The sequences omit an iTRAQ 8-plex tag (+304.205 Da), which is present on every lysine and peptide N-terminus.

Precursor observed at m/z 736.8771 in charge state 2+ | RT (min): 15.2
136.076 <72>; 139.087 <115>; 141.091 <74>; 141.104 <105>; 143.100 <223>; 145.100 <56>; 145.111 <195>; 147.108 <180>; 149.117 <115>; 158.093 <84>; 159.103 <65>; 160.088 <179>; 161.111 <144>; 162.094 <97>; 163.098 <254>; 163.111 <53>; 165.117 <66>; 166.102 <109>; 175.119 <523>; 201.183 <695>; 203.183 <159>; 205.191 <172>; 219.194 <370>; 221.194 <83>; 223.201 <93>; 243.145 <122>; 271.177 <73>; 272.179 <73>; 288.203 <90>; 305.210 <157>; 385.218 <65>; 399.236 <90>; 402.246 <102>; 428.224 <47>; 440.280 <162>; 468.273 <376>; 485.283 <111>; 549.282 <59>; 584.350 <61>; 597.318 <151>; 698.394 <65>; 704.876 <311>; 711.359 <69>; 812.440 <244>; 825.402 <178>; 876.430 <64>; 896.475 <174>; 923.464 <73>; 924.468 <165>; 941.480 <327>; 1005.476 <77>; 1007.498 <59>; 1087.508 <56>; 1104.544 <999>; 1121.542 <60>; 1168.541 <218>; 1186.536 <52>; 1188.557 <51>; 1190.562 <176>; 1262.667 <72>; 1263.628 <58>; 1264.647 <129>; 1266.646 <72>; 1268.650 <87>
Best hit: YENNVM[Oxidation]NIR
Est. probability: 99%
Mods: oxidation on M6
Chemical formula: C55[13C]7H101N18[15N]O20S
Monoisotopic mass: 1471.7396 Da
Explained intensity: 40%
Measured neutral mass: 1471.740 Da
Order taken from the database: none
Peak annotations: immonium Y at 136.08, y(1)-NH3 at 158.09, y(1) at 175.12, y(2)-NH3 at 271.18, y(2) at 288.20, whole tag at 305.21, y(3)-NH3 at 385.22, y(3) at 402.25, a(1) at 440.28, b(1) at 468.27, y(4)-CH4SO at 485.28, y(4) at 549.28, y(5)-CH4SO at 584.35, b(2) at 597.32, y(6)-CH4SO at 698.39, p-CH4SO 2+ at 704.88, b(3) at 711.36, y(7)-CH4SO at 812.44, b(4) at 825.40, y(7) at 876.43, a(5) at 896.48, b(5) at 924.47, y(8)-CH4SO at 941.48, y(8) at 1005.48, b(7)-NH3 at 1168.54

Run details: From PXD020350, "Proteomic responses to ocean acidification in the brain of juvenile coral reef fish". Taxonomy: Acanthochromis polyacanthus. Conditions of this sample: material: whole brain; time: juvenile, 5 weeks old; extract: protein, tryptic peptides, SCX fractionated; mixed channels: control and elevated CO2 (short-term, long-term, inter-generational) for sensitive and tolerant parental phenotypes. The proteins had been digested by trypsin. What were the spectra measured on? Q Exactive HF.